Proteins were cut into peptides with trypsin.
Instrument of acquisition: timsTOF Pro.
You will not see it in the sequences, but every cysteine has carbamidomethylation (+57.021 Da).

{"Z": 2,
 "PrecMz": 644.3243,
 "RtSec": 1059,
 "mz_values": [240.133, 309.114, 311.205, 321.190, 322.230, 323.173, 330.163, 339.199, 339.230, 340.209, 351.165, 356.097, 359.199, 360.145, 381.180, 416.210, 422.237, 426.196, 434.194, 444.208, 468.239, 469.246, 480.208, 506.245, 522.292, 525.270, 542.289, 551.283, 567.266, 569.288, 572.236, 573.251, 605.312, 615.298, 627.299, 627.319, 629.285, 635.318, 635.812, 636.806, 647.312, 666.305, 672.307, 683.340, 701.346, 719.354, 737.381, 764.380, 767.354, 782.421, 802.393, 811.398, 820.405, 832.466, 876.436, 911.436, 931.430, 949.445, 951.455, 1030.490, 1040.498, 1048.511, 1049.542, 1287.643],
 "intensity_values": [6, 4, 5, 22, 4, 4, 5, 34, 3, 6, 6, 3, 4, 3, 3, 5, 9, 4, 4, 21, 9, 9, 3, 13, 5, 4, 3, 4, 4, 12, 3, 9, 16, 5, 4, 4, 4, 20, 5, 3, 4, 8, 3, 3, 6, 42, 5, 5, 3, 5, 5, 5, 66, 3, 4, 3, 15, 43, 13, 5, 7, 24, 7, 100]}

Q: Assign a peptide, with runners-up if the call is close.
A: (-17.03)-QKVETNVEETK
Est. probability: 0.99

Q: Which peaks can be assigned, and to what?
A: 240.133 b2, 311.205 a3, 321.190 b3-H2O, 330.163 VET internal, 339.199 b3, 359.199 y3-H2O, 444.208 VETN internal, 468.239 b4, 506.245 y4, 551.283 b5-H2O, 569.288 b5, 605.312 y5, 635.318 parent-H2O++, 635.812 parent-NH3++, 666.305 b6-NH3, 683.340 b6, 701.346 y6-H2O, 719.354 y6, 764.380 b7-H2O, 802.393 y7-H2O, 820.405 y7, 911.436 b8, 931.430 y8-H2O, 949.445 y8, 1030.490 y9-H2O, 1040.498 b9, 1048.511 y9, 1287.643 parent

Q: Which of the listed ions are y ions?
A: y4, y5, y6, y7, y8 and y9.